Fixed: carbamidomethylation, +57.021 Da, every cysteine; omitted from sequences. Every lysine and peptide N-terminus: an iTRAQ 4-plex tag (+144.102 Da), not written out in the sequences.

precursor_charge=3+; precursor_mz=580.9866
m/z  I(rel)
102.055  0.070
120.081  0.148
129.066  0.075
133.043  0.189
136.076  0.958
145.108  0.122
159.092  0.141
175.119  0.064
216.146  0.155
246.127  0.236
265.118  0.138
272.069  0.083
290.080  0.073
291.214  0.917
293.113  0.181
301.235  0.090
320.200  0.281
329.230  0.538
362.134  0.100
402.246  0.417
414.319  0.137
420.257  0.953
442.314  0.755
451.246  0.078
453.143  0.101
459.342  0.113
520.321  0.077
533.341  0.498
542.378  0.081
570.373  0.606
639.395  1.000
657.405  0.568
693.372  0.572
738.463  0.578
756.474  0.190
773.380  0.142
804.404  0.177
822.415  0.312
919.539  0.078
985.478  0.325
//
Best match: AILQSVYECIEK
Match confidence: almost certain
Modified residues: only the fixed ones
Precursor mass error: +0.5 ppm
Intensity explained: 88%
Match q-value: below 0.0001
Species: Mus musculus
Measured neutral mass: 1739.938 Da
Order not fixed by the main ion series: none
Labelled peaks:
102.055: E immonium
133.043: C(cam) immonium
136.076: Y immonium
145.108: tag ion
216.146: b1
265.118: internal YE-CO
272.069: internal EC-H2O
290.080: internal EC
291.214: y1
293.113: internal YE
301.235: a2
329.230: b2
402.246: y2-H2O
414.319: a3
420.257: y2
442.314: b3
453.143: internal YEC
533.341: y3
542.378: a4
570.373: b4
639.395: b5-H2O
657.405: b5
693.372: y4
738.463: b6-H2O
756.474: b6
804.404: y5-H2O
822.415: y5
919.539: b7
985.478: y6

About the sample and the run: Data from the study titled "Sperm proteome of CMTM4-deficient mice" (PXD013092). Species sampled: Mus musculus. Sample conditions: material: sperm; itraq mix: Cmtm4 knockout and wild type. Digest: trypsin. The experiment used Q Exactive as its mass spectrometer.